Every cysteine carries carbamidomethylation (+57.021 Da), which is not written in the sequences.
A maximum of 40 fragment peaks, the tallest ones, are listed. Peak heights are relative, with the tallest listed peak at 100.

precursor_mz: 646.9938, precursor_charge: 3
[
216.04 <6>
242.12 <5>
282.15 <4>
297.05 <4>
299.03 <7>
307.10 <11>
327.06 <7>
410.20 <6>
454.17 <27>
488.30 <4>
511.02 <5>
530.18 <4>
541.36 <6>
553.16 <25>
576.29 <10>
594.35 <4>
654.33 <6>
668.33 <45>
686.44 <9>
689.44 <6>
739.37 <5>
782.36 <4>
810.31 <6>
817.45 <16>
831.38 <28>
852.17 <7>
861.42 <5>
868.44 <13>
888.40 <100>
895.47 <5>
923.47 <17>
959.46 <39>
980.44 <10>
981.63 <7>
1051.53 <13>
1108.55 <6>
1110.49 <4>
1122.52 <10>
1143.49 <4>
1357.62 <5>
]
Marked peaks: b2 (242.12), y2 (307.10), b4 (410.20), y3 (454.17), y4 (553.16), b6 (654.33), y5 (668.33), b7 (817.45), y6 (831.38), y7 (888.40), y8 (959.46), b8 (980.44), b8 iso1 (981.63), b9 (1051.53), b10 (1108.55), y9 (1122.52)
Peptide candidates:
1) LKPALMYYAGYDVFCK (0.99)
Chemical formula: C92H135N19O23S2; Monoisotopic mass: 1937.9420 Da; Error: +9.1 ppm; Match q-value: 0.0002; Measured neutral mass: 1937.960 Da; Order not shown by the fragments: L1-K2, P3-A4, L5-M6, C15-K16

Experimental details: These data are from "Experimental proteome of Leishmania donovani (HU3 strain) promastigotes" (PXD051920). Organism of origin: Leishmania donovani. Recorded for this sample: strain: HU3; material: promastigote cells; time: mid-logarithmic growth phase; medium: RPMI with 10% fetal bovine serum and hemin. Peptides were produced with trypsin as the protease. Mass spectrometer: LTQ Orbitrap Velos. Fragment m/z values are accurate only to about 0.5.